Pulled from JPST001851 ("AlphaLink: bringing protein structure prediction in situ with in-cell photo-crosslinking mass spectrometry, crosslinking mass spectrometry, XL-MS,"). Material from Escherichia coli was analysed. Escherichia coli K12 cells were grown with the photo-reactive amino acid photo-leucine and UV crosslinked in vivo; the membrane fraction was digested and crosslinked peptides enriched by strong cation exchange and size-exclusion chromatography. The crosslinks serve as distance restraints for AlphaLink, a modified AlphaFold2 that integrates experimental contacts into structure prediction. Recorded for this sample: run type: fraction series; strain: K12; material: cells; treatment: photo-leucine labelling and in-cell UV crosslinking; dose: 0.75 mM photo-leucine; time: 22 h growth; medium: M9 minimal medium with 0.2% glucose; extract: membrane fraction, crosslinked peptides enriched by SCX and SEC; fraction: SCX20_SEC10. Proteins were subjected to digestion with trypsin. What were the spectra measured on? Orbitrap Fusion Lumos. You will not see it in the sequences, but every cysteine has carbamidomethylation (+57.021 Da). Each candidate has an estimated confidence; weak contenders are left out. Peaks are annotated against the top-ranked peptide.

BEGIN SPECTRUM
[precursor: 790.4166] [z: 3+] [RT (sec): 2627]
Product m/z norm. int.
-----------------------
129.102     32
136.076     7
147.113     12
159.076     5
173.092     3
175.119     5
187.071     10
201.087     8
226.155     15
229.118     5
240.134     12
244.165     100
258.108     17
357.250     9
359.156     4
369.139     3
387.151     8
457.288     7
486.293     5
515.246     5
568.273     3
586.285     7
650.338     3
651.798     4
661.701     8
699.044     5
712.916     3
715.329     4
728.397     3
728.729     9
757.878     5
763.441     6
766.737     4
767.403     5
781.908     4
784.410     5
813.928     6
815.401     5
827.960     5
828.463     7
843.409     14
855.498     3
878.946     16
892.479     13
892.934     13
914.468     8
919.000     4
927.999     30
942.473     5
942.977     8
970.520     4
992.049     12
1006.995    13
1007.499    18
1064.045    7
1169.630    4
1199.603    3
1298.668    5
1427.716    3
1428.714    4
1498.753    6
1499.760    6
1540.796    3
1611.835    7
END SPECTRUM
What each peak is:
147.113 y1
244.165 y2
357.250 y3
486.293 y4
855.498 y8
712.916 y13²⁺
763.441 y14²⁺
827.960 y15²⁺
892.479 y16²⁺
927.999 y17²⁺
992.049 y18²⁺
728.397 y20³⁺
766.737 y21³⁺
187.071 b2
258.108 b3
387.151 b4
515.246 b5
586.285 b6
715.329 b7
651.798 b12²⁺
757.878 b14²⁺
843.409 b16²⁺
892.934 b17²⁺
942.473 b18²⁺
1006.995 b19²⁺
129.102 y1-H2O
226.155 y2-H2O
919.000 y17-H2O²⁺
369.139 b4-H2O
568.273 b6-H2O
159.076 a2
359.156 a4
784.410 p-H2O³⁺
173.092 internal AE-CO
201.087 internal AE
229.118 internal VE
828.463 y15²⁺ isotope
942.977 b18²⁺ isotope
1007.499 b19²⁺ isotope
Rank 1: ADAEKAEETSNRVINGVVELPK
Certainty: secure, 99%
Competing matches: n/a
Elemental formula: C100H169N29O37 | Intensity explained: 74% | Bonds covered: 17 of 21 | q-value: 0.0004 | Order taken from the database: S10-R12, V13-I14, N15-G16